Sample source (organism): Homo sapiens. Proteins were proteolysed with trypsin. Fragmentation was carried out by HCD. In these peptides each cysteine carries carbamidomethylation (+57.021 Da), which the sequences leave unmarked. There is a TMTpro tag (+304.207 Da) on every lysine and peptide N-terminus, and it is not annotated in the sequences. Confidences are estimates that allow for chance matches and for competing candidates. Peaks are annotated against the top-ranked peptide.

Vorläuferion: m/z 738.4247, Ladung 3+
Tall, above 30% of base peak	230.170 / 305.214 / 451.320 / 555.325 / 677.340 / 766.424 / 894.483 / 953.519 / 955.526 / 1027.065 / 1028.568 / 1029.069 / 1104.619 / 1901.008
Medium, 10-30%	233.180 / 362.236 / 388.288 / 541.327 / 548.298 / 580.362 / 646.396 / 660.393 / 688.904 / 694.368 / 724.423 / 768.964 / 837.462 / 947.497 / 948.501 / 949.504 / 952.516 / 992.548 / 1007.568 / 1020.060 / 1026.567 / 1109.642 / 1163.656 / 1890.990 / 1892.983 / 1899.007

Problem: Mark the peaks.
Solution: 451.32 = y1; 580.36 = y2; 766.42 = y4; 837.46 = y5; 894.48 = y6; 1007.57 = y7; 1104.62 = y8; 768.96 = y9++; 362.24 = b1; 548.30 = b3; 677.34 = b4; 1109.64 = b5; 555.33 = b5++; 660.39 = b7++; 688.90 = b8++; 724.42 = b9++; 305.21 = intact tag

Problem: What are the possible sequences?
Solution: {"GGEEKPIGAGEEK": "99%"}

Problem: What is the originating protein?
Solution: Threonine--tRNA ligase 1, cytoplasmic (TARS1, P26639), residues 14 to 26.

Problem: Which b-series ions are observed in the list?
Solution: b1, b3, b4, b5, b7, b8 and b9.

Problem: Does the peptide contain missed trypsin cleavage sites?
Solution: Missed sites: 0.

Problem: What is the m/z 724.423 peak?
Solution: m/z 724.423 is identified as b9++, representing the first 9 residues (GGEEKPIGA), charge 2+.